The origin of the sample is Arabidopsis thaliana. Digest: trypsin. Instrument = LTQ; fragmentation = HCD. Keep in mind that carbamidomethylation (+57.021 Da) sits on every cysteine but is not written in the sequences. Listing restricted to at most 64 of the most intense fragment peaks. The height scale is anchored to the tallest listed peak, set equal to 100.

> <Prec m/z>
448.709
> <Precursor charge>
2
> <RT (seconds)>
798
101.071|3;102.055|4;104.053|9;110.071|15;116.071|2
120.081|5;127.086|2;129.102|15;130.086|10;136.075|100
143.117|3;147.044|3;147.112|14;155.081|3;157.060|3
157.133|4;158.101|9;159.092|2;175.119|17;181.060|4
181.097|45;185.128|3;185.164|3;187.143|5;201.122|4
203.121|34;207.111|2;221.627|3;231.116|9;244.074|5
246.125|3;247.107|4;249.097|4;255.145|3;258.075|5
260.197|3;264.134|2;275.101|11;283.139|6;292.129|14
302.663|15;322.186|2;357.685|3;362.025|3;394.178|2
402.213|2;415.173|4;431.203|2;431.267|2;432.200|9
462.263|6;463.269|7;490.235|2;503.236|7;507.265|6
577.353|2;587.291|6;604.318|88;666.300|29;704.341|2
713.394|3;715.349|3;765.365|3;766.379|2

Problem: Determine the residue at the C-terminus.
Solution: Arginine, symbol R.

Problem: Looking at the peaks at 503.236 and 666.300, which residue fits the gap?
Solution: Subtraction gives 163.064, which matches the residue mass of tyrosine (Y) (163.063).

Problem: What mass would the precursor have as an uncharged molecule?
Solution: Mass (neutral) 895.403 Da, computed as (m/z − 1.00728) × 2.

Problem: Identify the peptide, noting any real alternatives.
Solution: MVYAPCR (prob. 95%)

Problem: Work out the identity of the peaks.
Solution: imm(M) at 104.053, imm(Y) at 136.075, y1 at 175.119, a2 at 203.121, b2 at 231.116, b3 at 394.178, y3-NH3 at 415.173, y3 at 432.200, y4 at 503.236, y5 at 666.300, y6 at 765.365

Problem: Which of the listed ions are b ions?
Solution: b2 and b3.

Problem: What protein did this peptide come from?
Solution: 1,4-alpha-glucan-branching enzyme 2-2, chloroplastic/amyloplastic (SBE2.2, Q9LZS3), residues 788 to 794 (shared; other genes: 6).